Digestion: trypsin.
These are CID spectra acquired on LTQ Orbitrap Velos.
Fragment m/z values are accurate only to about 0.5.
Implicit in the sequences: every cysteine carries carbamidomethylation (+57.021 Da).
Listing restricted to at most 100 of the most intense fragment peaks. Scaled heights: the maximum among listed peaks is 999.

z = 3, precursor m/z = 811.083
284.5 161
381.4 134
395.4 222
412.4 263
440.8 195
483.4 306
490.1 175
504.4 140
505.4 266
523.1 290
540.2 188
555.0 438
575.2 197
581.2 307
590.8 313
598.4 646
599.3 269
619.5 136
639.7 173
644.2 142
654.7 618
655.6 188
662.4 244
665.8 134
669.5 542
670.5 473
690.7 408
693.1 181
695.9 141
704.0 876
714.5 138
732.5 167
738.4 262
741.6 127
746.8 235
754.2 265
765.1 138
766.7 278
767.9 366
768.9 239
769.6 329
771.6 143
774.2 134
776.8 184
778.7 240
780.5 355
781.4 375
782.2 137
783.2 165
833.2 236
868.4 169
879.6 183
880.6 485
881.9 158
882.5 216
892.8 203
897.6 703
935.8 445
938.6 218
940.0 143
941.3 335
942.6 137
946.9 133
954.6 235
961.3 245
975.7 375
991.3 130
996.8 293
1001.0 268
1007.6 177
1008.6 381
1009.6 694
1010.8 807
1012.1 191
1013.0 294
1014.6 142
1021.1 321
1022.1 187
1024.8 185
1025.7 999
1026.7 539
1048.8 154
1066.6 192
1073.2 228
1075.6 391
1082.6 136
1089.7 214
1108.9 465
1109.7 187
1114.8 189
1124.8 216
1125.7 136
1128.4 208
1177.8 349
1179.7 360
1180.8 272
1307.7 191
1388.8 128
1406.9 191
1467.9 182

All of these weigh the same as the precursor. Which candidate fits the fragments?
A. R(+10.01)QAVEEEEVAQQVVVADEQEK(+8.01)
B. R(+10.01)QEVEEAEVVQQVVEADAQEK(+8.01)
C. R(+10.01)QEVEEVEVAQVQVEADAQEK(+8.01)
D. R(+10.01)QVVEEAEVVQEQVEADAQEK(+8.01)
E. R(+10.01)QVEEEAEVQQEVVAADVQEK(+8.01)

Choose C, R(+10.01)QEVEEVEVAQVQVEADAQEK(+8.01). b and y ions that find a matching peak: 6 for A, 18 for B, 28 for C, 14 for D and 11 for E.

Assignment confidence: almost certain
Assignments:
y3	412.4
b7^2	440.8
y4	483.4
b4-H2O or b8^2	505.4
b9^2	555.0
b10^2	590.8
y5	598.4
y5+i	599.3
b11^2	654.7
y12^2	662.4
y6	669.5
b12^2	704.0
b13^2	767.9
y14^2	776.8
b6	781.4
b7	880.6
y8	897.6
y9-H2O	1007.6
b8	1009.6
b18^2	1010.8
y9	1025.7
y9+i	1026.7
y10	1124.8
y10+i	1125.7
b10	1179.7
b10+i	1180.8
b11	1307.7
b12-H2O	1388.8
b12	1406.9